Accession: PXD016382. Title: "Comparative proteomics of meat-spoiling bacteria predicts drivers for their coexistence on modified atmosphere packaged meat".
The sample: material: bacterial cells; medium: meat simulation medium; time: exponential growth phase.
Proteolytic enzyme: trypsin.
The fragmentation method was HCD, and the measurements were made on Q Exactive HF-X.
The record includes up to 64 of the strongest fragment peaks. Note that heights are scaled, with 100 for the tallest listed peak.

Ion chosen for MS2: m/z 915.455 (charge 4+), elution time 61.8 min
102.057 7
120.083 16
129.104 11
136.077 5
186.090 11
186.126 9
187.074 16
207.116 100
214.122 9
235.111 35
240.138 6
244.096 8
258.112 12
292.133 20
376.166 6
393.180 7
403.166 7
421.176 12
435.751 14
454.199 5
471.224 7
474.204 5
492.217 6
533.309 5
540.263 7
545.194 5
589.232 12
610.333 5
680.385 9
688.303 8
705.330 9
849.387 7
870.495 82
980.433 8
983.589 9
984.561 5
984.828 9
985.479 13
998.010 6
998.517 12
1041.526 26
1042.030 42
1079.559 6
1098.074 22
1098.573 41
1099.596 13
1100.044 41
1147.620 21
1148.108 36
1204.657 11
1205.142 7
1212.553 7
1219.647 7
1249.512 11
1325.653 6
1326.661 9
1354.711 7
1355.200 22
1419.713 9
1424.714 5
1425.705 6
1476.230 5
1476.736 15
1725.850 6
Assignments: 870.495 y7 | 435.751 y7^2 | 983.589 y8 | 998.010 y16^2 | 1041.526 y17^2 | 1098.074 y18^2 | 1147.620 y19^2 | 1354.711 y23^2 | 129.104 y1-H2O | 102.057 imm(E) | 136.077 imm(Y) | 998.517 y16^2+i | 1042.030 y17^2+i | 1098.573 y18^2+i
Ranked matches:
1. SYGEANVTEGDEIVISYMEHHSNIIPWQQLAK (0.60)
Neutral mass: 3657.791 Da